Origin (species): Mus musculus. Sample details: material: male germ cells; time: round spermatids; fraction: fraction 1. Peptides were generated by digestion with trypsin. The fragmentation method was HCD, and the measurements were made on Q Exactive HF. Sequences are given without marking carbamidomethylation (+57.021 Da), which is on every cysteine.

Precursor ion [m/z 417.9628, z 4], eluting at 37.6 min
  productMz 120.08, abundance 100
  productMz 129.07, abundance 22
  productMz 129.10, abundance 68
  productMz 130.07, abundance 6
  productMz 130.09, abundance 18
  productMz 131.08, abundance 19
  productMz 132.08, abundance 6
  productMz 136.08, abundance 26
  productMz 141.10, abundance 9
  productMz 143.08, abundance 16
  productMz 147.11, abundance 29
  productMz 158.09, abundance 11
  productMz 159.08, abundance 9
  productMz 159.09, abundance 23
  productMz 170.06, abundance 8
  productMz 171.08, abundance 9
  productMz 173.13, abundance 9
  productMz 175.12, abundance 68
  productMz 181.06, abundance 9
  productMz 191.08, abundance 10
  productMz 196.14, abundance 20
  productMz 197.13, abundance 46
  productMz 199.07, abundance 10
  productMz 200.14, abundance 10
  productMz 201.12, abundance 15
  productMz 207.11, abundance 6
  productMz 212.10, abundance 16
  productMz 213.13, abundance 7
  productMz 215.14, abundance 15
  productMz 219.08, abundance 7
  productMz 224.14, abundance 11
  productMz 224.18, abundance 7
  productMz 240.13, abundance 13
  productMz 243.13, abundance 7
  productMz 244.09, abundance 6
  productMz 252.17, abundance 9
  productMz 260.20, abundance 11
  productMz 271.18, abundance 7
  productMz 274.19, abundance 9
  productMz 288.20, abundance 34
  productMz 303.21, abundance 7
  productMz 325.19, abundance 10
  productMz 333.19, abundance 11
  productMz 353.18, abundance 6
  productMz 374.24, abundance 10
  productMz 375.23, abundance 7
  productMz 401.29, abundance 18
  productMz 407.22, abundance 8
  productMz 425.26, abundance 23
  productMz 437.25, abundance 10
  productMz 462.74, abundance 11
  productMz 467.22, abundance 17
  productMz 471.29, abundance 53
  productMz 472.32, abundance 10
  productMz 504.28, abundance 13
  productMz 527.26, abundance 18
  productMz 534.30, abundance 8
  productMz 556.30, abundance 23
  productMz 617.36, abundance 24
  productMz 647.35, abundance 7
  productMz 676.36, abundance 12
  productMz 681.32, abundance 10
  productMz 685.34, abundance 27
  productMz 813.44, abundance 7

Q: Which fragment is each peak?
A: {"y1-NH3": 158.09, "y1": 175.12, "y3++": 213.13, "b2-H2O": 224.14, "y2-NH3": 271.18, "y2": 288.20, "b3-H2O": 353.18, "y6++": 407.22, "y3": 425.26, "y7-H2O++": 462.74, "b4-H2O": 467.22, "y8-H2O++": 527.26, "y4": 556.30, "y5": 685.34, "y6": 813.44}

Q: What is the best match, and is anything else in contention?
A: QIENLEEKEMHLR
Reliability: 0.99

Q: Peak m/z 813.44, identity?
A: m/z 813.44 represents y6, namely the last 6 residues (KEMHLR), charge 1+.

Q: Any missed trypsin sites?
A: 1 altogether: after K8.